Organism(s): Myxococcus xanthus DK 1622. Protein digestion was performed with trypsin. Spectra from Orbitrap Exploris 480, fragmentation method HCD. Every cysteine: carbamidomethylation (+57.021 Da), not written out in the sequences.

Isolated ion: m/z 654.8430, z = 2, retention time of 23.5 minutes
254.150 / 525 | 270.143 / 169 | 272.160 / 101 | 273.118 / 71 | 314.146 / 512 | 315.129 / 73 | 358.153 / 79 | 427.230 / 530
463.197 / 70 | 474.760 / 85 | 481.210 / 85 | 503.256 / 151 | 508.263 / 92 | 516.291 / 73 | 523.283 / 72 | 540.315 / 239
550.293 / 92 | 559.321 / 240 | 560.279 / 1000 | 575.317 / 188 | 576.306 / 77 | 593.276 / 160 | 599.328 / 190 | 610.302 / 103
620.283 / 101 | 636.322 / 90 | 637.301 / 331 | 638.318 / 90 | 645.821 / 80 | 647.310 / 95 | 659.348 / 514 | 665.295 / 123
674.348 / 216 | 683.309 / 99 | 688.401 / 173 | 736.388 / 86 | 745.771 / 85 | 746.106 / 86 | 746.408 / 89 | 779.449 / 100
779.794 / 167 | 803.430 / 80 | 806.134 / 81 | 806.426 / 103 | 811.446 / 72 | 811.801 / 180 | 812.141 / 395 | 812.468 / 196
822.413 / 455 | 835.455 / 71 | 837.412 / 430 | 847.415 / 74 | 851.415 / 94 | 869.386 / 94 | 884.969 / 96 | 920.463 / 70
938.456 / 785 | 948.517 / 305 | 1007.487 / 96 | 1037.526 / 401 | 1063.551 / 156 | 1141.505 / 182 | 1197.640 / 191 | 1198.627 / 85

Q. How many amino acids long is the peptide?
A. Its length is 12 residues.

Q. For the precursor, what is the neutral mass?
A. 1307.671 Da, obtained as 2 × (m/z − 1.00728).

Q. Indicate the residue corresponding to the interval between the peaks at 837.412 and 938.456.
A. A difference of 101.044 is observed; it matches threonine (T), residue mass 101.048.

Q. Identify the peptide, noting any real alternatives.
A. GTIVTYDGIVDR (0.99)

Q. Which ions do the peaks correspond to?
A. 254.150 -> b3-H2O, 272.160 -> b3, 273.118 -> y2-NH3, 559.321 -> y5, 674.348 -> y6, 837.412 -> y7, 920.463 -> b9, 938.456 -> y8, 1037.526 -> y9
Likely interfering peptide: NAHSATTWSGQYVGGAEAR, charge 3, m/z 654.97; its peaks: 503.256 -> y5, 560.279 -> y6, 659.348 -> y7, 683.309 -> b7, 822.413 -> y8, 869.386 -> b8, 1007.487 -> y10, 1141.505 -> b11